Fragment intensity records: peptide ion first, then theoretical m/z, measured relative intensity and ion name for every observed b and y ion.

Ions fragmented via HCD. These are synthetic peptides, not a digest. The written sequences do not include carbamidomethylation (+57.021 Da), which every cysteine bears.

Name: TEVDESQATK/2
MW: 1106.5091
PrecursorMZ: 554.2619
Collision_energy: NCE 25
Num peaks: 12
147.1128 4 y1
231.0975 100 b2
248.1605 2 y2
319.1976 2 y3
330.1660 17 b3
439.2167 26 y8 2+
503.7380 2 y9 2+
534.2882 11 y5
574.2355 1 b5
663.3308 6 y6
778.3577 76 y7
877.4261 96 y8

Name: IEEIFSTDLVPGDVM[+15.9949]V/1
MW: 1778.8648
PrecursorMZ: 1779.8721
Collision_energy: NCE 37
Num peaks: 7
243.1339 60 b2
265.1216 24 y2
364.1901 4 y3
372.1765 100 b3
485.2606 16 b4
632.3290 6 b5
633.2913 41 y6

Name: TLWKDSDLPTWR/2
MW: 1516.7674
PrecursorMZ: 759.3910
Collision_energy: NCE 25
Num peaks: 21
175.1190 5 y1
215.1390 10 b2
361.1983 1 y2
401.2183 11 b3
462.2459 2 y3
529.3133 3 b4
559.2855 40 y9 2+
559.2987 40 y4
644.3402 9 b5
652.3251 100 y10 2+
672.3828 40 y5
708.8671 6 y11 2+
731.3723 5 b6
787.4097 5 y6
846.3992 23 b7
874.4418 19 y7
959.4833 10 b8
989.4687 55 y8
1117.5636 28 y9
1303.6429 14 y10
1343.6631 2 b11

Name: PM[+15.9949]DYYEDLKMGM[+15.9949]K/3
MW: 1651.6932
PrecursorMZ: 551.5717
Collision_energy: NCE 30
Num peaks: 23
147.1128 65 y1
245.0954 50 b2
294.1482 5 y2
305.6562 25 y5 2+
351.1697 30 y3
360.1224 38 b3
362.1982 92 y6 2+
419.7117 6 y7 2+
482.2101 100 y4
523.1857 59 b4
565.7646 16 y9 2+
610.3051 53 y5
647.2963 8 y10 2+
680.2834 6 b11 2+
686.2490 38 b5
704.8098 26 y11 2+
723.3892 15 y6
778.3275 27 y12 2+
815.2916 14 b6
838.4161 20 y7
930.3186 62 b7
967.4587 23 y8
1130.5221 5 y9